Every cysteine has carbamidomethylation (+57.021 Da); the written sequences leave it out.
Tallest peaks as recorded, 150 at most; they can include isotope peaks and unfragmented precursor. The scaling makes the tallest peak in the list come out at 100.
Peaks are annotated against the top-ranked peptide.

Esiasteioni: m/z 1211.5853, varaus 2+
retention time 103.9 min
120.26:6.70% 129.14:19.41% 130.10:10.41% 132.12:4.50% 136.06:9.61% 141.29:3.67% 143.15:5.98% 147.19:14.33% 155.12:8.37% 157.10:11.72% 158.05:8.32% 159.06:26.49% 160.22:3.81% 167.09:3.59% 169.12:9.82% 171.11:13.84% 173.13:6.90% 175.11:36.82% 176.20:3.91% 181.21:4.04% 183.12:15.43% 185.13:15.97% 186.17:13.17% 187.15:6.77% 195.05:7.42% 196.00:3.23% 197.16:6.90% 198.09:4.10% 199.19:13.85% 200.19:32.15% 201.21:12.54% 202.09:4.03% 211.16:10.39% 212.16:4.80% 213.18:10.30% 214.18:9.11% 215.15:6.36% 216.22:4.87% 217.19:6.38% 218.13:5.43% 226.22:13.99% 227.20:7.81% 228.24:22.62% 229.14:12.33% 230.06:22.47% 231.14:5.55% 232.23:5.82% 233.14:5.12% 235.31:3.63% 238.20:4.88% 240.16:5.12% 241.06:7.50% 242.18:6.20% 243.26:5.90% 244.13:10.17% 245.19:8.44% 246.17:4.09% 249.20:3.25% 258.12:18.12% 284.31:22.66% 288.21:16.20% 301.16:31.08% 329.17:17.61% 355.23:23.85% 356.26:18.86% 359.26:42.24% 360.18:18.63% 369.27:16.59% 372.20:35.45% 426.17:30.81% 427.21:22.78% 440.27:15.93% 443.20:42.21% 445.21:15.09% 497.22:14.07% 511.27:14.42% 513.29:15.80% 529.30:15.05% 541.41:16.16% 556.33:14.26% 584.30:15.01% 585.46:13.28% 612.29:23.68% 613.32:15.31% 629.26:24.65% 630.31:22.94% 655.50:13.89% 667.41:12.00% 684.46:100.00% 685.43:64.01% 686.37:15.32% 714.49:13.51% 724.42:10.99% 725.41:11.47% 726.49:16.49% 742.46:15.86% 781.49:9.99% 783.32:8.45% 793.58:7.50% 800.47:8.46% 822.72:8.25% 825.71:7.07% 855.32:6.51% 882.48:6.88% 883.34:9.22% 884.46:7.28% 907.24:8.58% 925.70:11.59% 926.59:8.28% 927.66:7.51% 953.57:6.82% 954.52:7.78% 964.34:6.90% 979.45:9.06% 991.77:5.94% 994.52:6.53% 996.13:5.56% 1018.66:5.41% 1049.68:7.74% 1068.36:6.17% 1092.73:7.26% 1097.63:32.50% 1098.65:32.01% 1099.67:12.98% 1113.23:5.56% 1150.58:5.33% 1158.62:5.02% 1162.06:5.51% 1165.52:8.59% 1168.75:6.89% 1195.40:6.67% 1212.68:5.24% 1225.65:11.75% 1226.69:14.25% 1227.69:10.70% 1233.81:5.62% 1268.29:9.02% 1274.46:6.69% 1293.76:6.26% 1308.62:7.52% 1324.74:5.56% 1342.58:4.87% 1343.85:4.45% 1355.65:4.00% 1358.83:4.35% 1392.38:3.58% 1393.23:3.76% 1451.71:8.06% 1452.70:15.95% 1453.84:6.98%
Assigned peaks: y1-H2O (157.10); immonium W (159.06); y1 (175.11); b2 (230.06); y2 (288.21); b3 (301.16); b4-NH3 (355.23); y3 (359.26); b4 (372.20); b5-NH3 (426.17); b5 (443.20); b6-NH3 (612.29); b6 (629.26); y6-NH3 (667.41); y6 (684.46); b7-H2O (724.42); b7-NH3 (725.41); y15²⁺ (726.49); b7 (742.46); y7-H2O or b8-H2O (781.49); b9-H2O (882.48); b9-NH3 (883.34); b10-H2O (953.57); b10-NH3 (954.52); y11 (1097.63); y12-H2O (1150.58); y12 (1168.75); y13 (1225.65); b14-NH3 (1308.62); y15 (1451.71)
Proposed sequence: DNAAAWLGTAPEGAPSGGDPLDALR
Chance of being right: 0.99
Mods: none | Elemental formula: C104H160N30O37 | Calculated mass: 2421.1561 Da | Error: -0.0 ppm | Matched intensity: 34% | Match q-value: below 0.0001 | From protein: Anthranilate synthase component 1 (trpE, A0QX93) | Taxon: Mycolicibacterium smegmatis | Order not fixed by the main ion series: D1-N2, G8-A10, P11-E12, P15-D19, P20-D22

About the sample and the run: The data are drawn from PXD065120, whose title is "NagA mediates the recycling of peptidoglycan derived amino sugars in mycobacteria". Organism(s): Mycolicibacterium smegmatis. Sample conditions: material: whole cells; medium: Middlebrook 7H9; time: mid-exponential phase (OD600 0.8); genotype: wild type. Protease for the digest: trypsin. The experiment used Orbitrap Fusion as its mass spectrometer. MS2 resolution: low (0.5 m/z tolerance).